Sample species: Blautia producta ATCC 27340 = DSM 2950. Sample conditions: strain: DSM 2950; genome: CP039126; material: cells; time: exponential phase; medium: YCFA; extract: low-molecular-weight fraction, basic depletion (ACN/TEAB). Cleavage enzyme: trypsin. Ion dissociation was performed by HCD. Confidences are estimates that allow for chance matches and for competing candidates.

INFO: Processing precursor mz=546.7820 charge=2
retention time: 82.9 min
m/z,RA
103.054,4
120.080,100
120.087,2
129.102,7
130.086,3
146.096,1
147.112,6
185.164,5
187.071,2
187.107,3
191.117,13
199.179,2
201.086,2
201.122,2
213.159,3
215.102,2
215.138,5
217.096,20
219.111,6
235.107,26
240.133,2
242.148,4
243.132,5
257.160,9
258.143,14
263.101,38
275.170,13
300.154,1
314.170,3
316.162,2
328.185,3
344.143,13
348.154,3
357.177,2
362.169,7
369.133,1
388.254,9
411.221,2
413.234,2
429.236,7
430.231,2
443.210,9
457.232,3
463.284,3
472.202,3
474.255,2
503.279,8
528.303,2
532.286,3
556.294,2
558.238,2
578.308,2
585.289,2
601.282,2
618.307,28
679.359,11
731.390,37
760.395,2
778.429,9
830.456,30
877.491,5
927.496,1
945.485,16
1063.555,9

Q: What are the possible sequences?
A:
  FDVLDDIQK [0.99]

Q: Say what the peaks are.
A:
m/z 147.112: y(1) +K
m/z 275.170: y(2) +Q
m/z 388.254: y(3) +I
m/z 503.279: y(4) +D
m/z 618.307: y(5) +D
m/z 731.390: y(6) +L
m/z 830.456: y(7) +V
m/z 945.485: y(8) +D
m/z 263.101: b(2) +FD
m/z 362.169: b(3) +V
m/z 129.102: y(1)-H2O
m/z 130.086: y(1)-NH3
m/z 257.160: y(2)-H2O
m/z 258.143: y(2)-NH3
m/z 601.282: y(5)-NH3
m/z 235.107: a(2)
m/z 185.164: internal VL-CO
m/z 187.107: internal DV-CO
m/z 213.159: internal VL
m/z 215.102: internal DV
m/z 242.148: internal IQ
m/z 328.185: internal DVL
m/z 344.143: internal LDD
m/z 357.177: internal DIQ
m/z 443.210: internal DVLD
m/z 472.202: internal DDIQ
m/z 120.080: imm. F
Likely co-fragmented peptide: FAELLGEVVTDSTKK, charge 3, m/z 546.30; its peaks: b(2) 219.111, b(3) 348.154, y(4) 463.284, y(5) 578.308, y(6) 679.359, y(7) 778.429, y(8) 877.491, y(10) 1063.555